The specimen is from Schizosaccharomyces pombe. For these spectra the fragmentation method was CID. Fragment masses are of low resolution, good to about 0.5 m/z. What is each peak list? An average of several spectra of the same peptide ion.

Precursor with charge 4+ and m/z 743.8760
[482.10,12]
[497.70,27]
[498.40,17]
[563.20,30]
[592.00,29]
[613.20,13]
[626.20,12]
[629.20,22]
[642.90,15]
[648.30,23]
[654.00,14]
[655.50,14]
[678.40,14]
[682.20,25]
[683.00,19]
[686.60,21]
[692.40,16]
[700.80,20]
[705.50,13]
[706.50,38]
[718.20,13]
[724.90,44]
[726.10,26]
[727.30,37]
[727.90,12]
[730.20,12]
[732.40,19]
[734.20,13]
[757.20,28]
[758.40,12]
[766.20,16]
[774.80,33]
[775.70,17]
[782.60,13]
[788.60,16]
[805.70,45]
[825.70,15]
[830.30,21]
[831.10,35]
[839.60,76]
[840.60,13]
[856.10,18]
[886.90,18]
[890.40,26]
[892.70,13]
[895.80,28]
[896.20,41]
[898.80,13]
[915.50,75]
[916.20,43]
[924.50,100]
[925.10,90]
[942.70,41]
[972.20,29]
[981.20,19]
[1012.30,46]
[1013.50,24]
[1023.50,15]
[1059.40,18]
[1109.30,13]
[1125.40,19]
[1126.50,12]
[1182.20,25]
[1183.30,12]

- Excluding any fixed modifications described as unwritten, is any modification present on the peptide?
  Nope.

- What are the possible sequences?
  APEALFQPSALGLENAGIHEATYNSIMK [99%]

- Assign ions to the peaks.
  - b5, 482.10
- y5, 592.00
- b6, 629.20
- b7, 757.20
- y14²⁺, 774.80
- b16²⁺, 805.70
- y23³⁺, 831.10
- y15²⁺, 839.60
- y7, 856.10
- b18²⁺, 890.40
- y16²⁺, 896.20
- y17²⁺, 924.50
- b10, 1012.30
- b20²⁺, 1023.50
- b22²⁺, 1109.30
- b11, 1125.40
- b11 isotope, 1126.50

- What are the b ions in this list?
  b5, b6, b7, b10, b11, b16, b18, b20 and b22.

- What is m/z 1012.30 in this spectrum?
  For m/z 1012.30, the assignment is b10: the first 10 residues (APEALFQPSA), charge 1+.